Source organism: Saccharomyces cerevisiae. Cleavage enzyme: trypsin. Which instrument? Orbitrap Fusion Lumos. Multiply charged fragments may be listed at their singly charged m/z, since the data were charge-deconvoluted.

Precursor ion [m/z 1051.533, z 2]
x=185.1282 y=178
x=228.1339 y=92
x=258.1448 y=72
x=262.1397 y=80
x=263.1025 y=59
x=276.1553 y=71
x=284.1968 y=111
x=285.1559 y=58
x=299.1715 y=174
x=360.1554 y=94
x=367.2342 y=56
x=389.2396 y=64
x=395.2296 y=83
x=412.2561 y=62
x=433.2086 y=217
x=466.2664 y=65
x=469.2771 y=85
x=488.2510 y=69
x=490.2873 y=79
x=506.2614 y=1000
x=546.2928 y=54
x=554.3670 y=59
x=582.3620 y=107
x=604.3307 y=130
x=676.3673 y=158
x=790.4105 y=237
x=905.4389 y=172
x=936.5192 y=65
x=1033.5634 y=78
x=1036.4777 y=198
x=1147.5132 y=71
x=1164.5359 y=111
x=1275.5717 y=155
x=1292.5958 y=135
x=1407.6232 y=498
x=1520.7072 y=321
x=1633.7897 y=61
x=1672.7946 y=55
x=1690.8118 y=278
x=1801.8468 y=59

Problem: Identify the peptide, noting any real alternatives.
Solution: LAVQGLIDQQMDWNTIEK
How sure: almost certain, 99%
Alternatives: none

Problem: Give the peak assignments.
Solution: 276.1553: y2, 389.2396: y3, 490.2873: y4, 604.3307: y5, 790.4105: y6, 905.4389: y7, 1036.4777: y8, 1164.5359: y9, 1292.5958: y10, 1407.6232: y11, 1520.7072: y12, 1633.7897: y13, 1690.8118: y14, 185.1282: b2, 284.1968: b3, 412.2561: b4, 469.2771: b5, 582.3620: b6, 258.1448: y2-18, 1147.5132: y9-17, 1275.5717: y10-17, 1672.7946: y14-18, 1801.8468: y15-17, 395.2296: b4-17, 554.3670: a6, 228.1339: internal-VQ, 285.1559: internal-VQG, 299.1715: internal-AVQ

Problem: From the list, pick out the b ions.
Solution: b2, b3, b4, b5 and b6.